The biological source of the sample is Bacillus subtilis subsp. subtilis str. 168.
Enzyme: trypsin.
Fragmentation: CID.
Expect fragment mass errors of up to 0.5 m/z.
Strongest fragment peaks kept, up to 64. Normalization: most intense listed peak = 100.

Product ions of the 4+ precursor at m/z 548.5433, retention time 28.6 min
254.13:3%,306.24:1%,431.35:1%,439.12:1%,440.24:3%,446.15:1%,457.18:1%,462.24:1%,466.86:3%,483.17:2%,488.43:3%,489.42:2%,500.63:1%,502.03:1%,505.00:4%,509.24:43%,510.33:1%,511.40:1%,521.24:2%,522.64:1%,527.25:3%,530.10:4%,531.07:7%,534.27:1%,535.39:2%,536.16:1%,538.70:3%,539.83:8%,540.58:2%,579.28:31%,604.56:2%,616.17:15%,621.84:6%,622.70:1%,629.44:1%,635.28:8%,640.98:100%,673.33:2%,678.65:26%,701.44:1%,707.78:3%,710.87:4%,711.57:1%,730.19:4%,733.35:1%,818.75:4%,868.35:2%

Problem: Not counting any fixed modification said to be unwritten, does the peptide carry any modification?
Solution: No.

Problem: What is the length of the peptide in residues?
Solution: 21 amino acid residues.

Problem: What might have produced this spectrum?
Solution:
1. ASIGQVGNEQHELINIGKAGR	secure, 99%

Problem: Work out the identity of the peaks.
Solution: 254.13 [b3-H2O+], 488.43 [y5+], 579.28 [y16+++], 604.56 [y11++], 621.84 [y17+++], 640.98 [y18+++], 678.65 [y19+++], 818.75 [y15++]

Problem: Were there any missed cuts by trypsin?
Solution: 1 found, after K18.